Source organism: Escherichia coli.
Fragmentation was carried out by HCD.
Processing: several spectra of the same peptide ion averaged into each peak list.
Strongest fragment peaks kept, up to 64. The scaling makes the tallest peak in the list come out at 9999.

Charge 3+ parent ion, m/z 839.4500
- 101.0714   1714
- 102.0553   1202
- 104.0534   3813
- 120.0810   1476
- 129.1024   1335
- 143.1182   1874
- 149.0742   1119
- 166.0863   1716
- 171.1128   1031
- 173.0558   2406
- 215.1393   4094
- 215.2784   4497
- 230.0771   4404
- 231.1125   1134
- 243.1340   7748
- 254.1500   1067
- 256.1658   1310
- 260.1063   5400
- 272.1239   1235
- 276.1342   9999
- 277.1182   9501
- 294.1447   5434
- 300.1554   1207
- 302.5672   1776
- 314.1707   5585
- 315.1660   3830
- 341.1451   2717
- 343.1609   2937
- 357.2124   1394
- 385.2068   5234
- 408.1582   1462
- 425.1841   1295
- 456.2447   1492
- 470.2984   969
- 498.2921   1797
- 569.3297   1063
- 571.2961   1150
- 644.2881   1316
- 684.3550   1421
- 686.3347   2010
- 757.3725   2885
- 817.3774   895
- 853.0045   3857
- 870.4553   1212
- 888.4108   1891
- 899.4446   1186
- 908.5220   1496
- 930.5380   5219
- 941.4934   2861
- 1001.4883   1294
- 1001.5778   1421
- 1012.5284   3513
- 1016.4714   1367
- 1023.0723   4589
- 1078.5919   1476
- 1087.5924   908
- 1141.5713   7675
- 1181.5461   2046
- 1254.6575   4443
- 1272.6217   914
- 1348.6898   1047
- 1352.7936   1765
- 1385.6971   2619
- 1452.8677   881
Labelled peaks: {"y19 2+": 1023.0723, "b2": 230.0771, "y16 2+": 853.0045, "a3": 315.1660, "b3": 343.1609, "b1": 173.0558, "y12": 1352.7936, "Q immonium": 101.0714, "y17-NH3 2+": 908.5220, "y20-H2O 2+": 1078.5919, "y1-H2O": 129.1024, "E immonium": 102.0553, "y20 2+": 1087.5924}
First choice: [+43.0058]-EGIEPDQPGVVGPIKQIEALQQK - 90%
Mods: carbamylation on the N-terminus | Molecular formula: C110H182N30O37 | Source protein: Aconitate hydratase B (acnB, P36683) | Residues: 207-229